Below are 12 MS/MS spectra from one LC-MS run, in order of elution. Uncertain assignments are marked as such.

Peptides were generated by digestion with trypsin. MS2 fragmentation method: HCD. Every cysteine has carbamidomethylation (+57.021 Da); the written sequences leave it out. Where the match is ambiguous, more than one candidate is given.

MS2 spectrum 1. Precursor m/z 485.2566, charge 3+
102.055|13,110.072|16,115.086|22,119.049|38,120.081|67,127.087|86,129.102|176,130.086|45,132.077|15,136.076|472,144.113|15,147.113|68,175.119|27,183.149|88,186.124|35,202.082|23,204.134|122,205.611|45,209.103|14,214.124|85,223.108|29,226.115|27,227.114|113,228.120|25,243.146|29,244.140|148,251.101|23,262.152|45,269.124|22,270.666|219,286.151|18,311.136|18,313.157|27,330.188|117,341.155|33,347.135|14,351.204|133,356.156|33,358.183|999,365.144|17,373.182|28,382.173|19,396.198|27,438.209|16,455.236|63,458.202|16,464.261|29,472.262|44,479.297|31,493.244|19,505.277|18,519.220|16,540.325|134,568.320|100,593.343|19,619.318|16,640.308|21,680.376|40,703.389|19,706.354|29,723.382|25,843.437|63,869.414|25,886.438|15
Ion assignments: none made
Peptide call: unidentified

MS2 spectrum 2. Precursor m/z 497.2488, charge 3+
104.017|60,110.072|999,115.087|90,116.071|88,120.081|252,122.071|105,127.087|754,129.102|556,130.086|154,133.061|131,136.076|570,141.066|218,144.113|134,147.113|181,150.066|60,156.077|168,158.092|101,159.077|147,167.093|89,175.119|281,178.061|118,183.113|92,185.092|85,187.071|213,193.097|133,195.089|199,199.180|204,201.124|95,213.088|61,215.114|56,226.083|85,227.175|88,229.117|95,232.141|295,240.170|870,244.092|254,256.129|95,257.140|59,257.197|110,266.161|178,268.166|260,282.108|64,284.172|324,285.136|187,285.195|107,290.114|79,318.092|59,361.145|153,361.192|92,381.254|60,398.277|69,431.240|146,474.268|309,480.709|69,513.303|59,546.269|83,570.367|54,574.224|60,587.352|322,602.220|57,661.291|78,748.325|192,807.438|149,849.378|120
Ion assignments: 147.113 = y1, 284.172 = y2, 431.240 = y3, 546.269 = y4, 661.291 = y5, 748.325 = y6, 849.378 = y7, 285.195 = b2, 398.277 = b3, 513.303 = b4, 129.102 = y1-H2O, 130.086 = y1-NH3, 266.161 = y2-H2O, 480.709 = y8-NH3^2, 268.166 = b2-NH3, 381.254 = b3-NH3, 144.113 = a1, 257.197 = a2, 318.092 = internal-SDD, 110.072 = imm H, 120.081 = imm F
Peptide call: K[Carbamyl]LLDQTSDDFHK
Reliability: moderate, 80%
Next best: [Carbamyl]-KLLDQTSDDFHK - very low, 5%

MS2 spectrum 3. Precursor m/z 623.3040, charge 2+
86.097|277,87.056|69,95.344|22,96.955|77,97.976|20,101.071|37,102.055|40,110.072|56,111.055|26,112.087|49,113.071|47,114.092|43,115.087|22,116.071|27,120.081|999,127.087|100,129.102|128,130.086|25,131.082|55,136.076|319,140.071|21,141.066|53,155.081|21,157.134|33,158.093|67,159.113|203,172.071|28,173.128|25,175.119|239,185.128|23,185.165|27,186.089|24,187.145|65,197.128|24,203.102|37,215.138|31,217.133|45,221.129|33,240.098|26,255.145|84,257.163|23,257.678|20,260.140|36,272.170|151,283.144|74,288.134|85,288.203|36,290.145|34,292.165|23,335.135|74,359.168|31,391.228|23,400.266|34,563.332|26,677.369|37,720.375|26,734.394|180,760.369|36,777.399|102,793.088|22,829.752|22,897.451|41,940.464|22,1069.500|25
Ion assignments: none made
Peptide call: none found

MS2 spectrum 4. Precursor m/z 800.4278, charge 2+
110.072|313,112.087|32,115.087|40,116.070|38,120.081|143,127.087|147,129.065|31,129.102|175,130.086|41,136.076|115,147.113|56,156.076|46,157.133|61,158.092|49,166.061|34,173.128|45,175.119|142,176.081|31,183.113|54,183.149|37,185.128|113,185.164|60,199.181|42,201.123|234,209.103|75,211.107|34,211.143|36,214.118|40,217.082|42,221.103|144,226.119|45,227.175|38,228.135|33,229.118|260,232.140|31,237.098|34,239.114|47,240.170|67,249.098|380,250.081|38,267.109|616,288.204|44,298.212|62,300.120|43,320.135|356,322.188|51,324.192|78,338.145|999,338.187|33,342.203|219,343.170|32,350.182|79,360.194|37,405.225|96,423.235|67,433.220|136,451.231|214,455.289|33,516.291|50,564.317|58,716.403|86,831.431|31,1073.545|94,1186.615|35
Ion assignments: 175.119 = y1, 232.140 = y2, 360.194 = y3, 516.291 = y5, 716.403 = y7, 831.431 = y8, 1186.615 = y11, 229.118 = b2, 342.203 = b3, 158.092 = y1-NH3, 343.170 = y3-NH3, 211.107 = b2-H2O, 324.192 = b3-H2O, 201.123 = a2, 298.212 = internal-IAI, 112.087 = imm R-NH3
Peptide call: EVIAINQDSLGVQGR as its M+1 isotope
Reliability: very high, 99%
Modifications: none
Molecular formula: C67H115N21O24
Theoretical neutral mass: 1597.8424 Da
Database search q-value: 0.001

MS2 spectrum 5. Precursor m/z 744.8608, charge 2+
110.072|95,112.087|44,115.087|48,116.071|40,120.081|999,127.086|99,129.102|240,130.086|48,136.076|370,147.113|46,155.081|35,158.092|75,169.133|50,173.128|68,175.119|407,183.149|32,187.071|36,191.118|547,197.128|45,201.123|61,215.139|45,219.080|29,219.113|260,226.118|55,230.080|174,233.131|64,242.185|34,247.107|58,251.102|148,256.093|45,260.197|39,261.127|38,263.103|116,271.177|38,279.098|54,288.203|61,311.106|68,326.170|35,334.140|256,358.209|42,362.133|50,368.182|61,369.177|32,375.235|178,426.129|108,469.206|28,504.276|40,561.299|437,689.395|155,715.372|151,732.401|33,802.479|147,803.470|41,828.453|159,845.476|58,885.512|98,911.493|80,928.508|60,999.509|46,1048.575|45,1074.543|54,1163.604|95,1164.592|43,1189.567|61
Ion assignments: 175.119 = y1, 288.203 = y2, 375.235 = y3, 504.276 = y4, 561.299 = y5, 732.401 = y6, 845.476 = y7, 219.113 = b2, 334.140 = b3, 158.092 = y1-NH3, 271.177 = y2-NH3, 358.209 = y3-NH3, 715.372 = y6-NH3, 828.453 = y7-NH3, 191.118 = a2, 173.128 = internal-SI-CO, 187.071 = internal-GE, 201.123 = internal-SI, 233.131 = internal-M[Oxidation]L-CO, 251.102 = internal-DY-CO, 261.127 = internal-M[Oxidation]L, 263.103 = internal-FD, 279.098 = internal-DY, 311.106 = internal-YM[Oxidation], 112.087 = imm R-NH3, 120.081 = imm F, 136.076 = imm Y
Peptide call: AFDYM[Oxidation]LK[Carbamyl]GESIR
Reliability: moderate, 80%
Next best: another sequence or form - very low, 20%

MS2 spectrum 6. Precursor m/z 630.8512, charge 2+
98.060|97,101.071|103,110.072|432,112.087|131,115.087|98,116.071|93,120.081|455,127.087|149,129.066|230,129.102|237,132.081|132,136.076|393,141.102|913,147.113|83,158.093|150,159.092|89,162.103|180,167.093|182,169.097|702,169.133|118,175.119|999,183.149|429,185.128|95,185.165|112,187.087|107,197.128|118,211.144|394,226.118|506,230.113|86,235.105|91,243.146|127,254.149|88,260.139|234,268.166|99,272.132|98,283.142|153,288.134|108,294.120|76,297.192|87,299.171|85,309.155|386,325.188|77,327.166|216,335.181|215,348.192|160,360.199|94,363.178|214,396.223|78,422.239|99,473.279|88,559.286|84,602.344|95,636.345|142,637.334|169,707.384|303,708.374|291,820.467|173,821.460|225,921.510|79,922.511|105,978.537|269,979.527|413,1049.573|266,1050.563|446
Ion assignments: 175.119 = y1, 637.334 = y5, 708.374 = y6, 821.460 = y7, 922.511 = y8, 979.527 = y9, 1050.563 = y10, 211.144 = b2, 158.093 = y1-NH3, 422.239 = b5-H2O, 183.149 = a2, 226.118 = internal-PAG, 230.113 = internal-AGT, 327.166 = internal-PAGT, 348.192 = internal-IAY, 112.087 = imm R-NH3, 136.076 = imm Y
Peptide call: LPAGTIAYLAN[Deamidated]R
Reliability: low, 45%
Next best: another sequence or form - low, 55%

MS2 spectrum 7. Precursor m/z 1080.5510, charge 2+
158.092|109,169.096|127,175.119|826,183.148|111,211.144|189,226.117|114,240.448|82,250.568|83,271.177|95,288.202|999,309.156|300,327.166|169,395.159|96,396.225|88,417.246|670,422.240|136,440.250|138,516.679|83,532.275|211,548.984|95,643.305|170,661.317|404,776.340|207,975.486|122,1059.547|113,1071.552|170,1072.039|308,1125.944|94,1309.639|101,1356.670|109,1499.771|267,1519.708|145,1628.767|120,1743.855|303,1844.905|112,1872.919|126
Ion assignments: 175.119 = y1, 288.202 = y2, 417.246 = y3, 532.275 = y4, 661.317 = y5, 776.340 = y6, 975.486 = y17^2, 211.144 = b2, 440.250 = b5, 1499.771 = b14, 1743.855 = b16, 1872.919 = b17, 158.092 = y1-NH3, 271.177 = y2-NH3, 643.305 = y5-H2O, 1519.708 = y12-NH3, 422.240 = b5-H2O, 183.148 = a2, 1844.905 = a17, 1071.552 = prec-H2O^2, 1072.039 = prec-NH3^2, 169.096 = internal-PA, 226.117 = internal-PAG, 327.166 = internal-PAGT
Peptide call: LPAGTIAYLVNRDDEDELR
Reliability: high, 90%
Modifications: none
Molecular formula: C93H150N26O33
Theoretical neutral mass: 2159.0859 Da

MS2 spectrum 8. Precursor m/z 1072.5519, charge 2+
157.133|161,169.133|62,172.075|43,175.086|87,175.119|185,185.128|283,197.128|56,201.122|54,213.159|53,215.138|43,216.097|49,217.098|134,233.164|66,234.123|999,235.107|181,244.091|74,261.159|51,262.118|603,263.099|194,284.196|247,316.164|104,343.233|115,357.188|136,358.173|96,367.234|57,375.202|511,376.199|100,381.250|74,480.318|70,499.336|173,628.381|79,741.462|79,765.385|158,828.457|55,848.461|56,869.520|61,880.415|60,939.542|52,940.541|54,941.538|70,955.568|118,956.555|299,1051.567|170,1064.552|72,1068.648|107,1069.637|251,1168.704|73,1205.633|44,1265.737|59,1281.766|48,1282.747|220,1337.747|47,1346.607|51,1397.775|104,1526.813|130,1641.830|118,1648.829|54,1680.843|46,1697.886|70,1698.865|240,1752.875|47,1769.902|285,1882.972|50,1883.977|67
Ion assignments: 343.233 = y3, 499.336 = y4, 628.381 = y5, 741.462 = y6, 869.520 = y7, 956.555 = y8, 1069.637 = y9, 1168.704 = y10, 1282.747 = y11, 1397.775 = y12, 1526.813 = y13, 1641.830 = y14, 1698.865 = y15, 1769.902 = y16, 1882.972 = y17, 262.118 = b2, 375.202 = b3, 1680.843 = y15-H2O, 1752.875 = y16-NH3, 357.188 = b3-H2O, 358.173 = b3-NH3, 234.123 = a2, 157.133 = internal-LA-CO, 169.133 = internal-PV-CO, 185.128 = internal-LA, 197.128 = internal-PV, 201.122 = internal-IS, 213.159 = internal-VI, 216.097 = internal-SQ, 233.164 = internal-FL-CO, 244.091 = internal-AGD, 261.159 = internal-FL, 1883.977 = y17 13C
Peptide call: NFLAGDEDNVISQIQ[Deamidated]RPVK
Reliability: very high, 98%
Modifications: deamidation on Q15
Molecular formula: C93H150N26O32
Theoretical neutral mass: 2143.0909 Da
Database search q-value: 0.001

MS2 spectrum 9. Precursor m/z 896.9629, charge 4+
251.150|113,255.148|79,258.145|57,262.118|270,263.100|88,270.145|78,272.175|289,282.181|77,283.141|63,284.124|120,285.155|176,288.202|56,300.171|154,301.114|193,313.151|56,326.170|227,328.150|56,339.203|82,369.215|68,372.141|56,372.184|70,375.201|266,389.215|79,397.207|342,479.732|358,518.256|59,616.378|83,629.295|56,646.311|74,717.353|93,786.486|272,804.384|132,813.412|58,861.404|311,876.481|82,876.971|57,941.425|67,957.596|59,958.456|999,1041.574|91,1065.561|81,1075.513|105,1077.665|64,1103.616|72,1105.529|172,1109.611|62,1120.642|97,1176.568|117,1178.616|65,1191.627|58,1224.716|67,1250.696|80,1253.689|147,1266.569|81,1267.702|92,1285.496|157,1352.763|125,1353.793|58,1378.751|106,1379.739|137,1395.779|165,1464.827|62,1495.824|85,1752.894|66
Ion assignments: none made
Peptide call: unassigned

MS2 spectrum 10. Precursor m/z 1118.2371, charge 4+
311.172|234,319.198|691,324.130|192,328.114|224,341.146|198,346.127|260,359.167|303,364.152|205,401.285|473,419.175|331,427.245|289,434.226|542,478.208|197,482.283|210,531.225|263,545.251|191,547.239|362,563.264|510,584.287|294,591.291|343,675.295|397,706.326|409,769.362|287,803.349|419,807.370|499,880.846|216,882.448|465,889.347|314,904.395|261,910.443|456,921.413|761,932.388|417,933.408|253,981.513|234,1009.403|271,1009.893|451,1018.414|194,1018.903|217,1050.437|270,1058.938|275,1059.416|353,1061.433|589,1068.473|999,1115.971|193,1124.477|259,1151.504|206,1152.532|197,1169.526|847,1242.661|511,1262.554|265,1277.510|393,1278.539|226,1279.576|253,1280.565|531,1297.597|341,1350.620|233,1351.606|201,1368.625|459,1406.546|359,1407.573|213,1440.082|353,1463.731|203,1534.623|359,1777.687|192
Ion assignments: 319.198 = y3, 434.226 = y4, 563.264 = y5, 706.326 = y6, 807.370 = y7, 921.413 = y8, 1068.473 = y9, 1169.526 = y10, 1297.597 = y11, 1368.625 = y12, 419.175 = b4, 547.239 = b5, 675.295 = b6, 803.349 = b7, 932.388 = b8, 1061.433 = b9, 531.225 = b9^2, 1277.510 = b11, 1406.546 = b12, 1534.623 = b13, 1777.687 = b15, 889.347 = b15^2, 1018.414 = b18^2, 1124.477 = b20^2, 545.251 = y5-H2O, 904.395 = y8-NH3, 1151.504 = y10-H2O, 1279.576 = y11-H2O, 1280.565 = y11-NH3, 1350.620 = y12-H2O, 1351.606 = y12-NH3, 880.846 = b15-NH3^2, 1009.403 = b18-H2O^2, 1009.893 = b18-NH3^2, 1058.938 = b19-H2O^2, 1059.416 = b19-NH3^2, 1115.971 = b20-NH3^2, 364.152 = internal-SEF
Peptide call: SGHHQQQEESEEQNEGNSVLSGFSSEFLAQTFNTE[Methyl]EDTAK
Reliability: high, 85%
Next best: another sequence or form - very low, 15%
Modifications: methylation on E35
Molecular formula: C186H277N53O76
Theoretical neutral mass: 4468.9440 Da
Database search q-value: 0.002

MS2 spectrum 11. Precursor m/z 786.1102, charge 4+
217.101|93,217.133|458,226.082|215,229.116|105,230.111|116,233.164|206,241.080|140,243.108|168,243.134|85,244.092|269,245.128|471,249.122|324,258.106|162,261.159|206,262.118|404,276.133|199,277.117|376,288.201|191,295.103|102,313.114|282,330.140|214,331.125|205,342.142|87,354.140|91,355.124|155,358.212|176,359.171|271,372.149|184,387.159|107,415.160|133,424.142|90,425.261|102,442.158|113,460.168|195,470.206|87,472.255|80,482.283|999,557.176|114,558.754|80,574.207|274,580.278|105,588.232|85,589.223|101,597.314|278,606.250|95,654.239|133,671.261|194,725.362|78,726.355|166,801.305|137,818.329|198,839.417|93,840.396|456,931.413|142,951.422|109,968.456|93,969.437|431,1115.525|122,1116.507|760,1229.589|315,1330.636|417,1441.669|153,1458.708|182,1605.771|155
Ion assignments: 288.201 = y2, 425.261 = y3, 482.283 = y4, 597.314 = y5, 726.355 = y6, 840.396 = y7, 969.437 = y8, 1116.507 = y9, 558.754 = y9^2, 1229.589 = y10, 1330.636 = y11, 1458.708 = y12, 1605.771 = y13, 331.125 = b3, 460.168 = b4, 574.207 = b5, 671.261 = b6, 818.329 = b7, 931.413 = b8, 580.278 = y5-NH3, 951.422 = y8-H2O, 1441.669 = y12-NH3, 313.114 = b3-H2O, 442.158 = b4-H2O, 557.176 = b5-NH3, 654.239 = b6-NH3, 801.305 = b7-NH3, 217.133 = internal-PF-CO, 230.111 = internal-QT, 233.164 = internal-FI-CO, 243.108 = internal-NQ, 244.092 = internal-DQ, 245.128 = internal-PF, 249.122 = internal-FE-CO, 258.106 = internal-QE, 261.159 = internal-FI, 276.133 = internal-QF, 277.117 = internal-FE, 330.140 = internal-SNQ, 354.140 = internal-QEN-H2O, 358.212 = internal-PFI, 359.171 = internal-NPF, 372.149 = internal-QEN, 472.255 = internal-NPFI
Peptide call: SDQENPFIFESNQFQTLFENEN[Deamidated]GHIR
Reliability: very high, 98%
Modifications: deamidation on N22
Molecular formula: C138H197N37O48
Theoretical neutral mass: 3140.4112 Da
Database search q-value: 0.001

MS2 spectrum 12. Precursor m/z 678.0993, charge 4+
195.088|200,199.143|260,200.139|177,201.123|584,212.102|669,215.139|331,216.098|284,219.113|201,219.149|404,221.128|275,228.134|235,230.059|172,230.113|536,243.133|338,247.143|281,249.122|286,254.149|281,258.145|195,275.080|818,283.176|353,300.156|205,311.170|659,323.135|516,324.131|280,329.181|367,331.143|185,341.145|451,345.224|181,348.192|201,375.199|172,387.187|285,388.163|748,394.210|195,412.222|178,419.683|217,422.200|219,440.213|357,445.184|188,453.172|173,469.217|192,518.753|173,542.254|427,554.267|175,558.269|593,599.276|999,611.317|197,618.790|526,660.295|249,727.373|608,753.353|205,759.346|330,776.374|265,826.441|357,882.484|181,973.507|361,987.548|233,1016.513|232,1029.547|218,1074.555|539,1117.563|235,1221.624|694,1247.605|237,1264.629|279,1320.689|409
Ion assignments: none made
Peptide call: unknown